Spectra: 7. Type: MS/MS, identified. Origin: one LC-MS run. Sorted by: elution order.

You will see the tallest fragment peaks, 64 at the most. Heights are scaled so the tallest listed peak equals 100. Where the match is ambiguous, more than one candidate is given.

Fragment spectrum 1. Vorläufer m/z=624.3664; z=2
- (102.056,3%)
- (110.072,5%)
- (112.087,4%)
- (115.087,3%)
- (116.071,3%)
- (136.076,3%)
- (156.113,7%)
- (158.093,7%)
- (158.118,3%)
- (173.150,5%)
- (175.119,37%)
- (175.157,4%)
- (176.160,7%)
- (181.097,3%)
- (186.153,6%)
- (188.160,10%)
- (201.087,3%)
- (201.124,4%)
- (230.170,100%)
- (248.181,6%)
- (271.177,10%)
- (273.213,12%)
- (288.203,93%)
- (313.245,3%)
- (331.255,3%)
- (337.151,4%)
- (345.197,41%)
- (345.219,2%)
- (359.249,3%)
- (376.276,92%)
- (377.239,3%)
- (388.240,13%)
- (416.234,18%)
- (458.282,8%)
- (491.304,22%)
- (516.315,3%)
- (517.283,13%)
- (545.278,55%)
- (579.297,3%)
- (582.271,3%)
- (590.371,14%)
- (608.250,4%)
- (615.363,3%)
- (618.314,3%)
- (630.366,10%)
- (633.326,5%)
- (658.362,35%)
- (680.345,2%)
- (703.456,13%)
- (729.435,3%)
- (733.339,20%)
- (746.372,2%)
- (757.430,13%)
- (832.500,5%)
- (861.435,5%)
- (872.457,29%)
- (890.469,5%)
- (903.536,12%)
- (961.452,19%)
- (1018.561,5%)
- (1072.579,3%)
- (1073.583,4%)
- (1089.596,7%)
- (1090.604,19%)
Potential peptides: {"(tmt)-DAELVDK(tmt)": "99%"}
Chemical formula: C49[13C]8H96N10[15N]2O18
Mass error: +0.6 ppm
Order not fixed by the main ion series: none
Explained peaks:
- (102.056,3%) imm E
- (110.072,5%) unknown
- (112.087,4%) unknown
- (115.087,3%) unknown
- (116.071,3%) unknown
- (136.076,3%) unknown
- (156.113,7%) unknown
- (158.093,7%) unknown
- (158.118,3%) unknown
- (173.150,5%) unknown
- (175.119,37%) unknown
- (175.157,4%) unknown
- (176.160,7%) unknown
- (181.097,3%) unknown
- (186.153,6%) unknown
- (188.160,10%) unknown
- (201.087,3%) internal AE
- (201.124,4%) unknown
- (230.170,100%) tag ion
- (248.181,6%) unknown
- (271.177,10%) unknown
- (273.213,12%) unknown
- (288.203,93%) unknown
- (313.245,3%) unknown
- (331.255,3%) unknown
- (337.151,4%) unknown
- (345.197,41%) b1
- (345.219,2%) unknown
- (359.249,3%) y1-NH3
- (376.276,92%) y1
- (377.239,3%) unknown
- (388.240,13%) a2
- (416.234,18%) b2
- (458.282,8%) unknown
- (491.304,22%) y2
- (516.315,3%) unknown
- (517.283,13%) a3
- (545.278,55%) b3
- (579.297,3%) unknown
- (582.271,3%) unknown
- (590.371,14%) y3
- (608.250,4%) unknown
- (615.363,3%) precursor-H2O++
- (618.314,3%) unknown
- (630.366,10%) a4
- (633.326,5%) unknown
- (658.362,35%) b4
- (680.345,2%) unknown
- (703.456,13%) y4
- (729.435,3%) a5
- (733.339,20%) unknown
- (746.372,2%) unknown
- (757.430,13%) b5
- (832.500,5%) y5
- (861.435,5%) unknown
- (872.457,29%) b6
- (890.469,5%) unknown
- (903.536,12%) y6
- (961.452,19%) unknown
- (1018.561,5%) unknown
- (1072.579,3%) unknown
- (1073.583,4%) unknown
- (1089.596,7%) unknown
- (1090.604,19%) unknown

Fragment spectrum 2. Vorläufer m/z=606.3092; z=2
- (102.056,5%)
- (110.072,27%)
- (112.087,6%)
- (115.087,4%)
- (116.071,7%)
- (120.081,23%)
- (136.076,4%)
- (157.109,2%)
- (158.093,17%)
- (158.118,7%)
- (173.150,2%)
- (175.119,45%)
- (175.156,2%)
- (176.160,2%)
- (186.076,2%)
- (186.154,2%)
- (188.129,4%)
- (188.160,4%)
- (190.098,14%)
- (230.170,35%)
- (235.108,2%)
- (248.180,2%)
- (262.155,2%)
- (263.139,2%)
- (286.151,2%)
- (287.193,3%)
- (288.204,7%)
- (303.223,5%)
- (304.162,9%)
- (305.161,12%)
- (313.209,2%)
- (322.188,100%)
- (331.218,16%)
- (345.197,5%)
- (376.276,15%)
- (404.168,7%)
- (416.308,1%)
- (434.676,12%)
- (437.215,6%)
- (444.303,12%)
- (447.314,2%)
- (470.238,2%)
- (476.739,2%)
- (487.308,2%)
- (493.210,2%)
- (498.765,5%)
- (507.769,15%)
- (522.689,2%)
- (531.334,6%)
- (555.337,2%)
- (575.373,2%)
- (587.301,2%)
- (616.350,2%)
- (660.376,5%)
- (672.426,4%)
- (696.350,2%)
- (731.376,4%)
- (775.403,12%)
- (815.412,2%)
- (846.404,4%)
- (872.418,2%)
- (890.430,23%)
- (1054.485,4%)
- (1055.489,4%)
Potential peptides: {"(tmt)-TLSEDDFR": "99%"}
Chemical formula: C49[13C]4H83N12[15N]O19
Mass error: +0.5 ppm
Organism: Mus musculus
Order not fixed by the main ion series: none
Explained peaks:
- (102.056,5%) imm E
- (110.072,27%) unknown
- (112.087,6%) imm R-NH3
- (115.087,4%) unknown
- (116.071,7%) unknown
- (120.081,23%) imm F
- (136.076,4%) unknown
- (157.109,2%) y1-H2O
- (158.093,17%) y1-NH3
- (158.118,7%) unknown
- (173.150,2%) unknown
- (175.119,45%) y1
- (175.156,2%) unknown
- (176.160,2%) unknown
- (186.076,2%) unknown
- (186.154,2%) unknown
- (188.129,4%) unknown
- (188.160,4%) unknown
- (190.098,14%) unknown
- (230.170,35%) tag ion
- (235.108,2%) unknown
- (248.180,2%) unknown
- (262.155,2%) unknown
- (263.139,2%) unknown
- (286.151,2%) unknown
- (287.193,3%) unknown
- (288.204,7%) unknown
- (303.223,5%) a1
- (304.162,9%) unknown
- (305.161,12%) y2-NH3
- (313.209,2%) unknown
- (322.188,100%) y2
- (331.218,16%) b1
- (345.197,5%) unknown
- (376.276,15%) unknown
- (404.168,7%) unknown
- (416.308,1%) a2
- (434.676,12%) unknown
- (437.215,6%) y3
- (444.303,12%) b2
- (447.314,2%) unknown
- (470.238,2%) unknown
- (476.739,2%) unknown
- (487.308,2%) unknown
- (493.210,2%) unknown
- (498.765,5%) unknown
- (507.769,15%) unknown
- (522.689,2%) unknown
- (531.334,6%) b3
- (555.337,2%) unknown
- (575.373,2%) unknown
- (587.301,2%) unknown
- (616.350,2%) unknown
- (660.376,5%) b4
- (672.426,4%) unknown
- (696.350,2%) unknown
- (731.376,4%) unknown
- (775.403,12%) b5
- (815.412,2%) unknown
- (846.404,4%) unknown
- (872.418,2%) b6-H2O
- (890.430,23%) b6
- (1054.485,4%) unknown
- (1055.489,4%) unknown

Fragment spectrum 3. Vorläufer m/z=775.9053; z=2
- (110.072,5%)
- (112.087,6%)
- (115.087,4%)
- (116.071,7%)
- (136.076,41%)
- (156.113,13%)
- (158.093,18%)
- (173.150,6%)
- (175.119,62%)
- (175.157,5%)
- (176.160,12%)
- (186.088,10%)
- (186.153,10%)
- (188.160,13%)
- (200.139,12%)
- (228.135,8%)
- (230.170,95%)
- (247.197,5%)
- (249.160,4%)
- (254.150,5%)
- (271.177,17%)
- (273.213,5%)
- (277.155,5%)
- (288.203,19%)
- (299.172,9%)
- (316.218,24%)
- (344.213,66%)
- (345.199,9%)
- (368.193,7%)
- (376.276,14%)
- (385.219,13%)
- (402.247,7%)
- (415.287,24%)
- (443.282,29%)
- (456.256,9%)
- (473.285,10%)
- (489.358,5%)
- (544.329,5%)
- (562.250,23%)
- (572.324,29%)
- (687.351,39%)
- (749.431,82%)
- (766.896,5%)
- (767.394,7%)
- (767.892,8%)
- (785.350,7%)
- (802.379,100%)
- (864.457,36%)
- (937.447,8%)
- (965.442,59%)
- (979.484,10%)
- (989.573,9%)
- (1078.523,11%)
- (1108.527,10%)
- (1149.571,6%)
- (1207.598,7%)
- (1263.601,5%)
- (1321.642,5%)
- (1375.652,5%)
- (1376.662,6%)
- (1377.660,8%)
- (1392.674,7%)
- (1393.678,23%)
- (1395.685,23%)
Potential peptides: {"(tmt)-NVEDDYIANLR": "99%"}
Chemical formula: C64[13C]4H108N17[15N]O23
Mass error: +1.4 ppm
Organism: Mus musculus
Order not fixed by the main ion series: none
Explained peaks:
- (110.072,5%) unknown
- (112.087,6%) imm R-NH3
- (115.087,4%) unknown
- (116.071,7%) unknown
- (136.076,41%) imm Y
- (156.113,13%) unknown
- (158.093,18%) y1-NH3
- (173.150,6%) unknown
- (175.119,62%) y1
- (175.157,5%) unknown
- (176.160,12%) unknown
- (186.088,10%) internal AN
- (186.153,10%) unknown
- (188.160,13%) unknown
- (200.139,12%) internal NL-CO
- (228.135,8%) internal NL
- (230.170,95%) tag ion
- (247.197,5%) unknown
- (249.160,4%) internal YI-CO
- (254.150,5%) unknown
- (271.177,17%) y2-NH3
- (273.213,5%) unknown
- (277.155,5%) internal YI
- (288.203,19%) y2
- (299.172,9%) internal IAN
- (316.218,24%) a1
- (344.213,66%) b1
- (345.199,9%) unknown
- (368.193,7%) unknown
- (376.276,14%) unknown
- (385.219,13%) y3-NH3
- (402.247,7%) y3
- (415.287,24%) a2
- (443.282,29%) b2
- (456.256,9%) y4-NH3
- (473.285,10%) y4
- (489.358,5%) unknown
- (544.329,5%) a3
- (562.250,23%) unknown
- (572.324,29%) b3
- (687.351,39%) b4
- (749.431,82%) y6
- (766.896,5%) precursor-H2O++
- (767.394,7%) precursor-NH3++
- (767.892,8%) precursor-NH3++ M+1
- (785.350,7%) b5-NH3
- (802.379,100%) b5
- (864.457,36%) y7
- (937.447,8%) a6
- (965.442,59%) b6
- (979.484,10%) y8
- (989.573,9%) unknown
- (1078.523,11%) b7
- (1108.527,10%) y9
- (1149.571,6%) b8
- (1207.598,7%) y10
- (1263.601,5%) b9
- (1321.642,5%) unknown
- (1375.652,5%) unknown
- (1376.662,6%) unknown
- (1377.660,8%) unknown
- (1392.674,7%) unknown
- (1393.678,23%) unknown
- (1395.685,23%) unknown

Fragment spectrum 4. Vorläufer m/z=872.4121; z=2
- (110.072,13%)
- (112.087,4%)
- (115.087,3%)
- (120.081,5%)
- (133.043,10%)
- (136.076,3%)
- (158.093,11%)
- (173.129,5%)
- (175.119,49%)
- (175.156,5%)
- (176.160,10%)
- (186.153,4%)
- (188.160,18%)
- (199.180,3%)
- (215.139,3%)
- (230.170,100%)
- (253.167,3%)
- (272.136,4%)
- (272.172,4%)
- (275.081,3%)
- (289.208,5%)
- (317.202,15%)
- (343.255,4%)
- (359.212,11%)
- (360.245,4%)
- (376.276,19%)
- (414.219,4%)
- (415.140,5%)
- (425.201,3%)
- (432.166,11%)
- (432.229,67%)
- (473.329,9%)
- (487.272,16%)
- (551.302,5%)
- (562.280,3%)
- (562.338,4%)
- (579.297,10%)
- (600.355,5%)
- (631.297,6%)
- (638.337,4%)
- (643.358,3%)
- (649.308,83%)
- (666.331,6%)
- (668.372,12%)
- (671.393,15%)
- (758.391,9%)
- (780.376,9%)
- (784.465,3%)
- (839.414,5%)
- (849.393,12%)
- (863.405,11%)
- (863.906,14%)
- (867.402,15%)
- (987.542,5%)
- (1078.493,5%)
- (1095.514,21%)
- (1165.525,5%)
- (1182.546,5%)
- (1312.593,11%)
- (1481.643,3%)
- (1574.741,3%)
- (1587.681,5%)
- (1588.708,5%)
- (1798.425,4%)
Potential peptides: {"(tmt)-SDFSNSLDSLC(cam)NR": "99%"}
Chemical formula: C68[13C]4H115N20[15N]O27S
Mass error: -0.0 ppm
Organism: Mus musculus
Order not fixed by the main ion series: L7-D8, L10-N12
Explained peaks:
- (110.072,13%) unknown
- (112.087,4%) imm R-NH3
- (115.087,3%) unknown
- (120.081,5%) imm F
- (133.043,10%) imm C(cam)
- (136.076,3%) unknown
- (158.093,11%) y1-NH3
- (173.129,5%) unknown
- (175.119,49%) y1
- (175.156,5%) unknown
- (176.160,10%) unknown
- (186.153,4%) unknown
- (188.160,18%) unknown
- (199.180,3%) unknown
- (215.139,3%) unknown
- (230.170,100%) tag ion
- (253.167,3%) unknown
- (272.136,4%) y2-NH3
- (272.172,4%) unknown
- (275.081,3%) internal C(cam)N
- (289.208,5%) a1
- (317.202,15%) b1
- (343.255,4%) unknown
- (359.212,11%) unknown
- (360.245,4%) unknown
- (376.276,19%) unknown
- (414.219,4%) b2-H2O
- (415.140,5%) unknown
- (425.201,3%) unknown
- (432.166,11%) y3-NH3
- (432.229,67%) b2
- (473.329,9%) unknown
- (487.272,16%) unknown
- (551.302,5%) a3
- (562.280,3%) y4
- (562.338,4%) unknown
- (579.297,10%) b3
- (600.355,5%) unknown
- (631.297,6%) y5-H2O
- (638.337,4%) a4
- (643.358,3%) unknown
- (649.308,83%) y5
- (666.331,6%) b4
- (668.372,12%) unknown
- (671.393,15%) unknown
- (758.391,9%) unknown
- (780.376,9%) b5
- (784.465,3%) unknown
- (839.414,5%) a6
- (849.393,12%) b6-H2O
- (863.405,11%) precursor-H2O++
- (863.906,14%) precursor-NH3++
- (867.402,15%) b6
- (987.542,5%) unknown
- (1078.493,5%) y9
- (1095.514,21%) b8
- (1165.525,5%) y10
- (1182.546,5%) b9
- (1312.593,11%) y11
- (1481.643,3%) unknown
- (1574.741,3%) unknown
- (1587.681,5%) unknown
- (1588.708,5%) unknown
- (1798.425,4%) unknown

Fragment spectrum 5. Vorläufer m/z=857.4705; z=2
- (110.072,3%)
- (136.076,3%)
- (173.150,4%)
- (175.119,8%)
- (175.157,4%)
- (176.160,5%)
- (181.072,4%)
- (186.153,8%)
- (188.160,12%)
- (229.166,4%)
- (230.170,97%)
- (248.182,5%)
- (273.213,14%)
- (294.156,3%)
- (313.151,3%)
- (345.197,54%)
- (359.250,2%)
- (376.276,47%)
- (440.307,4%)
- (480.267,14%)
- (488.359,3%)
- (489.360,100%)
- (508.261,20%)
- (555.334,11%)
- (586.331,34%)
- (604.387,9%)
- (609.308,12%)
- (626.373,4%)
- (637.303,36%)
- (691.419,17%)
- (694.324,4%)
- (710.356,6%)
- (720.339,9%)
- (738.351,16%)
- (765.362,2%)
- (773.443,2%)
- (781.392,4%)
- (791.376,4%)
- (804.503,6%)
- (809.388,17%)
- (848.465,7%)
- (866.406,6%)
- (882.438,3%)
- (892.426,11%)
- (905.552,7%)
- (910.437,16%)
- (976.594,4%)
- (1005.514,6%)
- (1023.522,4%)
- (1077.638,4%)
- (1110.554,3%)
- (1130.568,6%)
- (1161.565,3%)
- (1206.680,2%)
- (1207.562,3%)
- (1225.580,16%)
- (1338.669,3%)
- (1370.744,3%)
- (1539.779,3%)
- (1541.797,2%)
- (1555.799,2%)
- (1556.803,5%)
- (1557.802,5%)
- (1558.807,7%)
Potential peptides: {"(tmt)-DYETATLSDIK(tmt)": "99%"}
Chemical formula: C70[13C]8H126N14[15N]2O26
Mass error: +1.5 ppm
Organism: Mus musculus
Order not fixed by the main ion series: none
Explained peaks:
- (110.072,3%) unknown
- (136.076,3%) imm Y
- (173.150,4%) unknown
- (175.119,8%) unknown
- (175.157,4%) unknown
- (176.160,5%) unknown
- (181.072,4%) unknown
- (186.153,8%) unknown
- (188.160,12%) unknown
- (229.166,4%) unknown
- (230.170,97%) tag ion
- (248.182,5%) unknown
- (273.213,14%) unknown
- (294.156,3%) unknown
- (313.151,3%) unknown
- (345.197,54%) b1
- (359.250,2%) y1-NH3
- (376.276,47%) y1
- (440.307,4%) unknown
- (480.267,14%) a2
- (488.359,3%) unknown
- (489.360,100%) y2
- (508.261,20%) b2
- (555.334,11%) unknown
- (586.331,34%) unknown
- (604.387,9%) y3
- (609.308,12%) a3
- (626.373,4%) unknown
- (637.303,36%) b3
- (691.419,17%) y4
- (694.324,4%) unknown
- (710.356,6%) a4
- (720.339,9%) b4-H2O
- (738.351,16%) b4
- (765.362,2%) unknown
- (773.443,2%) unknown
- (781.392,4%) a5
- (791.376,4%) b5-H2O
- (804.503,6%) y5
- (809.388,17%) b5
- (848.465,7%) precursor-H2O++
- (866.406,6%) unknown
- (882.438,3%) a6
- (892.426,11%) b6-H2O
- (905.552,7%) y6
- (910.437,16%) b6
- (976.594,4%) y7
- (1005.514,6%) b7-H2O
- (1023.522,4%) b7
- (1077.638,4%) y8
- (1110.554,3%) b8
- (1130.568,6%) unknown
- (1161.565,3%) unknown
- (1206.680,2%) y9
- (1207.562,3%) b9-H2O
- (1225.580,16%) b9
- (1338.669,3%) b10
- (1370.744,3%) unknown
- (1539.779,3%) unknown
- (1541.797,2%) unknown
- (1555.799,2%) unknown
- (1556.803,5%) unknown
- (1557.802,5%) unknown
- (1558.807,7%) unknown

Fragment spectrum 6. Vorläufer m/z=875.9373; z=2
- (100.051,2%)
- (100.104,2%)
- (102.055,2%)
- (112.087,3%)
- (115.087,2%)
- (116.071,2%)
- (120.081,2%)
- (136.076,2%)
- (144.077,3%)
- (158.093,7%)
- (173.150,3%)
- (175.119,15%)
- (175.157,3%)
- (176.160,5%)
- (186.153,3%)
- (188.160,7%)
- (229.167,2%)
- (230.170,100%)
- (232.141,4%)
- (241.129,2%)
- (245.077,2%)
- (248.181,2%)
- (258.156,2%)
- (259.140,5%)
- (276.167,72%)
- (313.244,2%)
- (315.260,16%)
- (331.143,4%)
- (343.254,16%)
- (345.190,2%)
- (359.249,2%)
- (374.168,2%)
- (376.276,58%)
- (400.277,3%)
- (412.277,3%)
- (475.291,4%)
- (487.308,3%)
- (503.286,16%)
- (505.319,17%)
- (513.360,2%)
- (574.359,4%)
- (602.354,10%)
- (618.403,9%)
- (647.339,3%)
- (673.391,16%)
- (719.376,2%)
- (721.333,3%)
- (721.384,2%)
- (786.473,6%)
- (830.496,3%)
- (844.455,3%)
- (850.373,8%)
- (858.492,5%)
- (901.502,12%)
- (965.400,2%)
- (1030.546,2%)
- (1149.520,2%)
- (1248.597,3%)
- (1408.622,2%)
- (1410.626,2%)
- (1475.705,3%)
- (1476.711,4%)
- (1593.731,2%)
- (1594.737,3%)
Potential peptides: {"(tmt)-IC(cam)VAIDEC(cam)GLDTR": "99%"}
Chemical formula: C69[13C]4H124N19[15N]O25S2
Mass error: +0.5 ppm
Organism: Mus musculus
Order not fixed by the main ion series: C8-D11
Explained peaks:
- (100.051,2%) unknown
- (100.104,2%) unknown
- (102.055,2%) imm E
- (112.087,3%) imm R-NH3
- (115.087,2%) unknown
- (116.071,2%) unknown
- (120.081,2%) unknown
- (136.076,2%) unknown
- (144.077,3%) unknown
- (158.093,7%) y1-NH3
- (173.150,3%) unknown
- (175.119,15%) y1
- (175.157,3%) unknown
- (176.160,5%) unknown
- (186.153,3%) unknown
- (188.160,7%) unknown
- (229.167,2%) unknown
- (230.170,100%) tag ion
- (232.141,4%) unknown
- (241.129,2%) unknown
- (245.077,2%) internal DE
- (248.181,2%) unknown
- (258.156,2%) y2-H2O
- (259.140,5%) y2-NH3
- (276.167,72%) y2
- (313.244,2%) unknown
- (315.260,16%) a1
- (331.143,4%) internal C(cam)VA
- (343.254,16%) b1
- (345.190,2%) unknown
- (359.249,2%) unknown
- (374.168,2%) y3-NH3
- (376.276,58%) unknown
- (400.277,3%) unknown
- (412.277,3%) unknown
- (475.291,4%) a2
- (487.308,3%) unknown
- (503.286,16%) b2
- (505.319,17%) unknown
- (513.360,2%) unknown
- (574.359,4%) a3
- (602.354,10%) b3
- (618.403,9%) unknown
- (647.339,3%) unknown
- (673.391,16%) b4
- (719.376,2%) unknown
- (721.333,3%) y6
- (721.384,2%) unknown
- (786.473,6%) b5
- (830.496,3%) unknown
- (844.455,3%) unknown
- (850.373,8%) y7
- (858.492,5%) unknown
- (901.502,12%) b6
- (965.400,2%) y8
- (1030.546,2%) b7
- (1149.520,2%) y10
- (1248.597,3%) y11
- (1408.622,2%) y12
- (1410.626,2%) unknown
- (1475.705,3%) b11
- (1476.711,4%) b11 M+1
- (1593.731,2%) unknown
- (1594.737,3%) unknown

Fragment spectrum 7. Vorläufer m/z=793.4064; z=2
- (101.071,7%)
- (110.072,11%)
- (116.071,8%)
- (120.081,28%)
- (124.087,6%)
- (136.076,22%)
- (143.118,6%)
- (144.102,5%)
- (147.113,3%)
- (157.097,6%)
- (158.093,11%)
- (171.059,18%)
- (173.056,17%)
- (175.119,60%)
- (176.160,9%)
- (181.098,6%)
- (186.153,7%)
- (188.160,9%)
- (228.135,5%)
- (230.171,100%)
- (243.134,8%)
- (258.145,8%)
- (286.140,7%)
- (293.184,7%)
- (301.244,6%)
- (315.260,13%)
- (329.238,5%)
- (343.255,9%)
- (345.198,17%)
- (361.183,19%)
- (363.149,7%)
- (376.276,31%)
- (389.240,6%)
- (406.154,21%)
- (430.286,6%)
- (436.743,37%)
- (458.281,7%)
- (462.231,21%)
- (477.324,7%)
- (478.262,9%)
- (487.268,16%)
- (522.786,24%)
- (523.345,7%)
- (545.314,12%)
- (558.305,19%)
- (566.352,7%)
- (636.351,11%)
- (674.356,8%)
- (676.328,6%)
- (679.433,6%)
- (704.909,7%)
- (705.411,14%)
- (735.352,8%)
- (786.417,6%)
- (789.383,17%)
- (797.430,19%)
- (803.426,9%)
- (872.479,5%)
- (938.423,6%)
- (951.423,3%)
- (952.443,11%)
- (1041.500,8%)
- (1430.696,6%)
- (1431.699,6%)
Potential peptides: {"(tmt)-LSDEDYAQFIR": "99%"}
Chemical formula: C68[13C]4H109N16[15N]O23
Mass error: -0.3 ppm
Organism: Mus musculus
Order not fixed by the main ion series: A7-I10
Explained peaks:
- (101.071,7%) imm Q
- (110.072,11%) unknown
- (116.071,8%) unknown
- (120.081,28%) imm F
- (124.087,6%) unknown
- (136.076,22%) imm Y
- (143.118,6%) unknown
- (144.102,5%) unknown
- (147.113,3%) unknown
- (157.097,6%) unknown
- (158.093,11%) y1-NH3
- (171.059,18%) unknown
- (173.056,17%) unknown
- (175.119,60%) y1
- (176.160,9%) unknown
- (181.098,6%) unknown
- (186.153,7%) unknown
- (188.160,9%) unknown
- (228.135,5%) unknown
- (230.171,100%) tag ion
- (243.134,8%) unknown
- (258.145,8%) unknown
- (286.140,7%) unknown
- (293.184,7%) unknown
- (301.244,6%) unknown
- (315.260,13%) a1
- (329.238,5%) unknown
- (343.255,9%) b1
- (345.198,17%) unknown
- (361.183,19%) unknown
- (363.149,7%) unknown
- (376.276,31%) unknown
- (389.240,6%) unknown
- (406.154,21%) unknown
- (430.286,6%) b2
- (436.743,37%) unknown
- (458.281,7%) unknown
- (462.231,21%) unknown
- (477.324,7%) unknown
- (478.262,9%) unknown
- (487.268,16%) unknown
- (522.786,24%) unknown
- (523.345,7%) unknown
- (545.314,12%) b3
- (558.305,19%) unknown
- (566.352,7%) unknown
- (636.351,11%) unknown
- (674.356,8%) b4
- (676.328,6%) unknown
- (679.433,6%) unknown
- (704.909,7%) unknown
- (705.411,14%) unknown
- (735.352,8%) unknown
- (786.417,6%) unknown
- (789.383,17%) b5
- (797.430,19%) y6
- (803.426,9%) unknown
- (872.479,5%) unknown
- (938.423,6%) unknown
- (951.423,3%) unknown
- (952.443,11%) b6
- (1041.500,8%) y8
- (1430.696,6%) unknown
- (1431.699,6%) unknown

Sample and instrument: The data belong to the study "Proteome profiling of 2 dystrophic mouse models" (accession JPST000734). Species sampled: Mus musculus. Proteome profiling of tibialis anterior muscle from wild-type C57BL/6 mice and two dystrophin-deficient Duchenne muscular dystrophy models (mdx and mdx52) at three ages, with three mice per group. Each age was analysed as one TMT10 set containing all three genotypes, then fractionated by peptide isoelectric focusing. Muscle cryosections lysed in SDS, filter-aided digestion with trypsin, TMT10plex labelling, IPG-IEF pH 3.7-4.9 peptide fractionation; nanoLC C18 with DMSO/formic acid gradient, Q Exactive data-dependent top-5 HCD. Experimental condition: strain: C57BL/6 background; material: tibialis anterior muscle; health: mixed: healthy and Duchenne muscular dystrophy models; multiplexed genotypes: wild type, mdx, mdx52 (3 mice each); fraction: IEF fraction 17. The sample was digested using trypsin. Acquisition details: instrument Q Exactive, fragmentation HCD.